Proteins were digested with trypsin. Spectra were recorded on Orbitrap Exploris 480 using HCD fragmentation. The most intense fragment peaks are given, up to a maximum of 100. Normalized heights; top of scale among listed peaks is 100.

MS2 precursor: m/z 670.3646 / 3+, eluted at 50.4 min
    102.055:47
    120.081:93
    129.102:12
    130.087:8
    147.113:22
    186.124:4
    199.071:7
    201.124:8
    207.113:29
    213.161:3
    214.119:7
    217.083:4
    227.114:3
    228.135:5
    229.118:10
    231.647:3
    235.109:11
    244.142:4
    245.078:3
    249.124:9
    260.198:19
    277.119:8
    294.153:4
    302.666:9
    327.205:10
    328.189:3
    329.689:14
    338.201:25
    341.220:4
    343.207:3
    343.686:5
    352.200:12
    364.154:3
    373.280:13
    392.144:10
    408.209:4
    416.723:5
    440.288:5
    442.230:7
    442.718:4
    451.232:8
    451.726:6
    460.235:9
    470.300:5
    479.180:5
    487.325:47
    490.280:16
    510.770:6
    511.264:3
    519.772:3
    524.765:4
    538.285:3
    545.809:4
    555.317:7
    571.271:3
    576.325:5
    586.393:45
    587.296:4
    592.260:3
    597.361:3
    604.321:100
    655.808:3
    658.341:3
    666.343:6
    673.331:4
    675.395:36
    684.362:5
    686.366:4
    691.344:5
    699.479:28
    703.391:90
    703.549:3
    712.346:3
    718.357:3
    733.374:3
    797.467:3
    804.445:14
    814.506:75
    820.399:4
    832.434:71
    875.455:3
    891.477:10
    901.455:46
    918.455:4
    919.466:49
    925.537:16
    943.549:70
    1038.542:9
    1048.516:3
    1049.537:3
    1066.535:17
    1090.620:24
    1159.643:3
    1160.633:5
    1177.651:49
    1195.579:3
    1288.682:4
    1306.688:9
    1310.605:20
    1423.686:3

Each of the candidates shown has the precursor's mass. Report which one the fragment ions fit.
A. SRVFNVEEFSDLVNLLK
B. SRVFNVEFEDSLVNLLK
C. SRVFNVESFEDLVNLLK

Choice C, SRVFNVESFEDLVNLLK. Matched b and y ions stand at 24 for A, 22 for B and 30 for C.

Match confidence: 99%
Peak assignments:
immonium E	102.055
immonium F	120.081
y1-H2O	129.102
y1-NH3	130.087
y1	147.113
int NV-CO	186.124
int ES-H2O	199.071
int VE-CO	201.124
int SF-CO	207.113
int LV	213.161
int NV	214.119
int ES	217.083
b2-NH3	227.114
int NL	228.135
int VE	229.118
int SF	235.109
b2	244.142
int ED	245.078
int FE-CO	249.124
y2	260.198
int FE	277.119
b5-NH3²⁺	294.153
b5²⁺	302.666
int LVN	327.205
int DLV	328.189
int NLL	341.220
b3	343.207
b6-NH3²⁺	343.686
b6²⁺	352.200
int ESF	364.154
y3	373.280
int FED	392.144
b7-NH3²⁺	408.209
b7²⁺	416.723
int LVNL	440.288
int DLVN	442.230
b8-H2O²⁺	451.232
b8-NH3²⁺	451.726
b8²⁺	460.235
y4-NH3	470.300
int SFED	479.180
y4	487.325
b4	490.280
b9-H2O²⁺	524.765
y9²⁺	545.809
a5	576.325
y5	586.393
b5-NH3	587.296
b5	604.321
b11²⁺	655.808
a6	675.395
b6-NH3	686.366
y6	699.479
b6	703.391
b12²⁺	712.346
y7	814.506
b7	832.434
b15²⁺	875.455
a8	891.477
b8-H2O	901.455
b8	919.466
y8-H2O	925.537
y8	943.549
a9	1038.542
b9-H2O	1048.516
b9	1066.535
y9	1090.620
y10-H2O	1159.643
y10-NH3	1160.633
y10	1177.651
b10	1195.579
y11-H2O	1288.682
y11	1306.688
b11	1310.605
b12	1423.686